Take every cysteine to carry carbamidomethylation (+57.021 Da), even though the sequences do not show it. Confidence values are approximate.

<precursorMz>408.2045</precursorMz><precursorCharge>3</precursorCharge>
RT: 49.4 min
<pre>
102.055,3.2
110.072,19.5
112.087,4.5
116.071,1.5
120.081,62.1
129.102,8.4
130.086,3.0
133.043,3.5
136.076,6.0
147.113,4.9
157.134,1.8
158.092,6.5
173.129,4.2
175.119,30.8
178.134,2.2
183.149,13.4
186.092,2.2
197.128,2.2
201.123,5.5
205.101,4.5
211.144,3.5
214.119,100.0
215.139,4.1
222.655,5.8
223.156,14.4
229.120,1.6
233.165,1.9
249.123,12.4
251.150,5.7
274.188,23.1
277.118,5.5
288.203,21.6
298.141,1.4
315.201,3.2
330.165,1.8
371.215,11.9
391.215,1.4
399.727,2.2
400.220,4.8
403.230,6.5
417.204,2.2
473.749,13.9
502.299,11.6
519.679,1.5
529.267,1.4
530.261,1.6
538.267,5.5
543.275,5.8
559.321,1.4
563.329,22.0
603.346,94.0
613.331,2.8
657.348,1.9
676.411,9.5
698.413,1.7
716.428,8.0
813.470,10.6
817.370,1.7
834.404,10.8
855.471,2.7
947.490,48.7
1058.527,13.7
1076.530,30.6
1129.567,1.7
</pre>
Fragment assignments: Imm-E 102.055, Imm-R-17 112.087, Imm-F 120.081, Imm-C(cam) 133.043, y1-17 158.092, y1 175.119, y3^2 222.655, a2 249.123, b2 277.118, y6^2 417.204, y7^2 473.749, y8-18^2 529.267, y8^2 538.267
Candidate: FELCNDLRR
Conf.: very high, 99%
PTMs: only the fixed ones; Molecular formula: C51H83N17O16S; Monoisotopic mass: 1221.5924 Da; Explained intensity: 22%; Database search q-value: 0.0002; Protein's organism: Drosophila melanogaster; Order taken from the database: C4-D6, L7-R8

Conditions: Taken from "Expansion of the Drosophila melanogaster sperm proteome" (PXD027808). Organism(s): Drosophila melanogaster. Peptides were generated by digestion with trypsin. Acquisition instrument: Q Exactive.